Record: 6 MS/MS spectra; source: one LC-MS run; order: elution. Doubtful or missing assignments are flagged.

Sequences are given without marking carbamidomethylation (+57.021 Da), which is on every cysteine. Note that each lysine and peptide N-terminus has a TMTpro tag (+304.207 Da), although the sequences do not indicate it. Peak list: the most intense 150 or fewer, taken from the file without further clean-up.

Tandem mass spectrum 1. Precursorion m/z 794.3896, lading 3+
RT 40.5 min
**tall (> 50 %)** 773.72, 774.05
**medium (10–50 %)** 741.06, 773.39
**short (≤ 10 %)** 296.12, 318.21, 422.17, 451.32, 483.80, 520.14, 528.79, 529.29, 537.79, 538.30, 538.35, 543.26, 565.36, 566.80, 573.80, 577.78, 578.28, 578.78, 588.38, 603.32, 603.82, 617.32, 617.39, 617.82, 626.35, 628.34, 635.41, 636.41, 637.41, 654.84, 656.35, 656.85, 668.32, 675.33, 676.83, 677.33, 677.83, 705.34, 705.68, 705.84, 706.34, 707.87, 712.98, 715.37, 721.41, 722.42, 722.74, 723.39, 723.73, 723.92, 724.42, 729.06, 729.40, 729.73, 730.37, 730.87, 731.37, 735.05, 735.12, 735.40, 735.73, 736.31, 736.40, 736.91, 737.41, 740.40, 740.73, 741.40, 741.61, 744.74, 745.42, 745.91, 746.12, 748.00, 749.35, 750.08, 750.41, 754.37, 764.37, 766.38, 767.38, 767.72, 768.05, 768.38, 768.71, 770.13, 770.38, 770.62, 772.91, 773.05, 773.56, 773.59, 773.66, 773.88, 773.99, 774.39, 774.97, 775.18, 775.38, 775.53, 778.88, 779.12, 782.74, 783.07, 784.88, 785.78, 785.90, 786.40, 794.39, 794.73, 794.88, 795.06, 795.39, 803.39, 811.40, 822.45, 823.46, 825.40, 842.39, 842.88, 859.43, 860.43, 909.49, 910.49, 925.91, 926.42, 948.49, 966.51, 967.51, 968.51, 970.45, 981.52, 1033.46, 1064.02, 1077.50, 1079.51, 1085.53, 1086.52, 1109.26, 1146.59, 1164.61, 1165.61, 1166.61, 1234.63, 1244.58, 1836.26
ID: unknown

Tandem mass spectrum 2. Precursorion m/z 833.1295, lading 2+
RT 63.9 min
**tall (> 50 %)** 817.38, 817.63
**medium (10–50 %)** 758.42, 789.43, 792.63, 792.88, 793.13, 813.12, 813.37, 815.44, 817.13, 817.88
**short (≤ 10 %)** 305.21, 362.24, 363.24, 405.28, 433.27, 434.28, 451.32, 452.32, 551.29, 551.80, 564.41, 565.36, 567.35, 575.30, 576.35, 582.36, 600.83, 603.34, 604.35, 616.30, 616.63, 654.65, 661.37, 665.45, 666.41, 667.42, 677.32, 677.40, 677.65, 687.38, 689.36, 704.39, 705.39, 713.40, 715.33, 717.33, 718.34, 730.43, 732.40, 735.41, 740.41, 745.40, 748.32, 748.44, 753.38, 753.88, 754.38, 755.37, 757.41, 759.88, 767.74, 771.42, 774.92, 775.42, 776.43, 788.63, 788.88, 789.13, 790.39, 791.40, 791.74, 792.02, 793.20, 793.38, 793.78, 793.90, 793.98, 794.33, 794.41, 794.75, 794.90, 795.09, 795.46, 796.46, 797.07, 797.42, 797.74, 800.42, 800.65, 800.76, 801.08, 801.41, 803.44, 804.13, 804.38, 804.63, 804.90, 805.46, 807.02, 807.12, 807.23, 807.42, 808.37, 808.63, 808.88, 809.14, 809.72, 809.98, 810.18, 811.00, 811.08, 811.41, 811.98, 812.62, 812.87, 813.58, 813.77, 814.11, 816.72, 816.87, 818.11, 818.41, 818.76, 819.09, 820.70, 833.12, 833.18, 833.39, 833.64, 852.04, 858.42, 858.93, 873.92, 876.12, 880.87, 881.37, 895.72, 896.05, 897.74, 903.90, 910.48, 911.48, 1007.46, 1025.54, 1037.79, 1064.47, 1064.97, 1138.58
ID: no reliable match

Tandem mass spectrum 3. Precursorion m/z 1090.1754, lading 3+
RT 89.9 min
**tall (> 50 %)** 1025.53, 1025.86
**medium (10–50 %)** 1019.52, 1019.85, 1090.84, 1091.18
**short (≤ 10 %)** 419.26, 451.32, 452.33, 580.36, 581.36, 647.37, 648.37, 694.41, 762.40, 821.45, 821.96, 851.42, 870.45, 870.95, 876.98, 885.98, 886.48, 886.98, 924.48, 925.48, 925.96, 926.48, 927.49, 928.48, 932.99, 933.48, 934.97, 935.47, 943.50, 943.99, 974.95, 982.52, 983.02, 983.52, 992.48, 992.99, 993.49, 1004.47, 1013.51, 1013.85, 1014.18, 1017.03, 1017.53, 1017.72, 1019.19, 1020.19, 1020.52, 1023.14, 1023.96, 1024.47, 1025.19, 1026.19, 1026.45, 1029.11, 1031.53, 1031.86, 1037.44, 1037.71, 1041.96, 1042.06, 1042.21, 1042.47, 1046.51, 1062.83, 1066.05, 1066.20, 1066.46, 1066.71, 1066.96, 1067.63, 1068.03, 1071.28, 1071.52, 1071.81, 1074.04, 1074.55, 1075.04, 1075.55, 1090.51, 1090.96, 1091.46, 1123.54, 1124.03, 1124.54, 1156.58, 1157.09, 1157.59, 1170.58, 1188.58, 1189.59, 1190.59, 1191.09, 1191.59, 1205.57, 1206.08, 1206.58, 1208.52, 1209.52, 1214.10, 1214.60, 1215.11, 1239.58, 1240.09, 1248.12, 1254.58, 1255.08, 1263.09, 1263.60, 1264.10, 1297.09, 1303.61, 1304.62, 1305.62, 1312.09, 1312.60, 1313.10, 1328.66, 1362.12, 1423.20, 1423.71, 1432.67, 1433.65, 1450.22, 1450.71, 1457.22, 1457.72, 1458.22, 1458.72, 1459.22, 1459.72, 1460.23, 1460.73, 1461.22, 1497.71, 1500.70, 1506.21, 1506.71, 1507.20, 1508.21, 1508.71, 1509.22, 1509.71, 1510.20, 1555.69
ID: unknown

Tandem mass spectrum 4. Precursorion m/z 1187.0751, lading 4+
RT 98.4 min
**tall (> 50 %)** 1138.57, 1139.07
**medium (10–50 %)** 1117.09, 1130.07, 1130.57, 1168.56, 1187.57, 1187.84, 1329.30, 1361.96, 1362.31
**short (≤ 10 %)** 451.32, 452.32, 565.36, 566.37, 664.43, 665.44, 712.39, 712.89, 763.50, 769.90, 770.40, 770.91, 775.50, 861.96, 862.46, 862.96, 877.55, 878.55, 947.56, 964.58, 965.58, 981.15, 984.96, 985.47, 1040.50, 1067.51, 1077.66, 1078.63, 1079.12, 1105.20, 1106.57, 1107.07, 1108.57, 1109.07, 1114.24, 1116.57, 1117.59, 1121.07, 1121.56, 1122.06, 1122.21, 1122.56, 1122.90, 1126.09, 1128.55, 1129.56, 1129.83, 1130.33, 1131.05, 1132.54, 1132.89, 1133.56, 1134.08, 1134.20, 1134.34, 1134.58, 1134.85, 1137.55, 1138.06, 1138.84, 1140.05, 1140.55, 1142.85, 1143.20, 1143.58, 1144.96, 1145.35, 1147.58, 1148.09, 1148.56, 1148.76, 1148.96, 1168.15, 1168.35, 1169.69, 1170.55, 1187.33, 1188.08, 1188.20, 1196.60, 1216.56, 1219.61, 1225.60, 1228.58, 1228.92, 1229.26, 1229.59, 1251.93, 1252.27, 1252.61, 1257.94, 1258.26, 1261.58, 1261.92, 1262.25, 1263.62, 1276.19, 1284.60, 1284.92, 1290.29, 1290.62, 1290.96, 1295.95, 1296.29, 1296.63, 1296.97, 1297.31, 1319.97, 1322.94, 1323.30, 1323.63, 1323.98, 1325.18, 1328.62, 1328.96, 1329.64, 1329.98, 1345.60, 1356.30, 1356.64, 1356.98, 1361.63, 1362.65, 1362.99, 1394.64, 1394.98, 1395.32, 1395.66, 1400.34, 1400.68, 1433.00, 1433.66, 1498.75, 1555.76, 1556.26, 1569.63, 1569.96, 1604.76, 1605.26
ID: EGEQQKDDAIKS[Phospho]NET[Phospho]YEEENEEISNVVNK
Posterior probability: 40%
Runners-up: EGEQQKDDAIKS[Phospho]NETY[Phospho]EEENEEISNVVNK - 30%; EGEQQKDDAIKSNET[Phospho]Y[Phospho]EEENEEISNVVNK - 15%
The fragments leave the site open.
Interpreted peaks (top candidate): 451.32 -> y1, 452.32 -> y1 iso1, 565.36 -> y2, 566.37 -> y2 iso1, 664.43 -> y3, 665.44 -> y3 iso1, 712.39 -> b7^2+, 712.89 -> b7^2+ iso1, 763.50 -> y4, 769.90 -> b8^2+, 770.40 -> b8^2+ iso1, 770.91 -> b8^2+ iso2, 861.96 -> b10^2+, 862.46 -> b10^2+ iso1, 862.96 -> b10^2+ iso2, 877.55 -> y5, 878.55 -> y5 iso1, 947.56 -> y6-NH3, 964.58 -> y6, 965.58 -> y6 iso1, 1077.66 -> y7

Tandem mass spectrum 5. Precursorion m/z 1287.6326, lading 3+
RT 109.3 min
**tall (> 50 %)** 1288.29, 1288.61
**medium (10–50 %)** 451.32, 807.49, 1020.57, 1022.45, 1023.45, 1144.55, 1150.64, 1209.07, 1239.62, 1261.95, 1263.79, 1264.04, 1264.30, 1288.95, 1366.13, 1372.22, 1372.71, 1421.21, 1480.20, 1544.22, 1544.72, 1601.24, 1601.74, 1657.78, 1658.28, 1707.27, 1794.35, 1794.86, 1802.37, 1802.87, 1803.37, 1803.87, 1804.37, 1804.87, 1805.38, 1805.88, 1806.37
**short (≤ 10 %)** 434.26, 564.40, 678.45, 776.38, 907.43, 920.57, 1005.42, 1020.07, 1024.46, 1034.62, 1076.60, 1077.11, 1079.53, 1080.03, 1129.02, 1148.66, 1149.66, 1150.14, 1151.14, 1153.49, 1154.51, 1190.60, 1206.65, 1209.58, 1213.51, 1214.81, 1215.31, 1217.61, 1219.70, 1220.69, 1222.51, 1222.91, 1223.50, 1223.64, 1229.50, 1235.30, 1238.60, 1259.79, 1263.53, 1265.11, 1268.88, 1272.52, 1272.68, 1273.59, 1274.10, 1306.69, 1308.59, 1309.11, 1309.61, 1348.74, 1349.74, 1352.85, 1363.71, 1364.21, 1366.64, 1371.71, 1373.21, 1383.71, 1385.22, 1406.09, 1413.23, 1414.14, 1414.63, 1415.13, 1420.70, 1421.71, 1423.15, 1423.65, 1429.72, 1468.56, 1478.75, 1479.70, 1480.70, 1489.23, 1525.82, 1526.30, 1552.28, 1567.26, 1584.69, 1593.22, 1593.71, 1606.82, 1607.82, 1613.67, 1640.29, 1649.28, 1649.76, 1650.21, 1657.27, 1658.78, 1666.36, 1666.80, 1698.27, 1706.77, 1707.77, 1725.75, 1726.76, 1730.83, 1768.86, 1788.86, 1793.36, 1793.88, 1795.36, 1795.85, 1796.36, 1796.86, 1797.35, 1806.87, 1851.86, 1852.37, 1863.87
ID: unassigned

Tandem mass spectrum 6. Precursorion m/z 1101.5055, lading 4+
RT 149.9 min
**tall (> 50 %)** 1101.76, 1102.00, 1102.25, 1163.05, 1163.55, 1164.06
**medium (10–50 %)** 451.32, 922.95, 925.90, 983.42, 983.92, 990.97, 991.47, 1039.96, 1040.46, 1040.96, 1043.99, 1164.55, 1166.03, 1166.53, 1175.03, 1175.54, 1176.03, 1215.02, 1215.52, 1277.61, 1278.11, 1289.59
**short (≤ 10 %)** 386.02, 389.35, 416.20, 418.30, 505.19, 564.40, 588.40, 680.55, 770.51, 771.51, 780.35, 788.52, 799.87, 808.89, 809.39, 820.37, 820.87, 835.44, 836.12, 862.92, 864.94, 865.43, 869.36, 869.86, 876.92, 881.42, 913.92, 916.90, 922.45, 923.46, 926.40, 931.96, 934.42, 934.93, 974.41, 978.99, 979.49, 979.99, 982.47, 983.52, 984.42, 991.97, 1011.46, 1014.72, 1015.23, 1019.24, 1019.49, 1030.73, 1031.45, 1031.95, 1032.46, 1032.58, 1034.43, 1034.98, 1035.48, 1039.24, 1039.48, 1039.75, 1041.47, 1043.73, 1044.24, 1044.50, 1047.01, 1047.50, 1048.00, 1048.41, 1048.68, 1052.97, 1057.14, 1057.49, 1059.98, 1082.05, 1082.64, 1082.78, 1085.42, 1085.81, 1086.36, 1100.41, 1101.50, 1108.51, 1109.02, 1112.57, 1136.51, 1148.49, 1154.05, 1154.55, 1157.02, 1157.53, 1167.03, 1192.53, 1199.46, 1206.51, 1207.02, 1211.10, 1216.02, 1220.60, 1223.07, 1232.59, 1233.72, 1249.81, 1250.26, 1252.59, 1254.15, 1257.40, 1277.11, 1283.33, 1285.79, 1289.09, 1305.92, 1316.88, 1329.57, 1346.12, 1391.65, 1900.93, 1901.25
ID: unknown

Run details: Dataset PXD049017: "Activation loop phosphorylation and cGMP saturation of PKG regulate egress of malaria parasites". organism=Plasmodium falciparum 3D7. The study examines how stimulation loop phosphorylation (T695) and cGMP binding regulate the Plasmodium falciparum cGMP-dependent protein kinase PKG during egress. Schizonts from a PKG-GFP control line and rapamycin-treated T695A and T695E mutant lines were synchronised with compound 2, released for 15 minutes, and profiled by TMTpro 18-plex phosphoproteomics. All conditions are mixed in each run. enzyme=trypsin. Instrument = Orbitrap Eclipse; fragmentation = CID.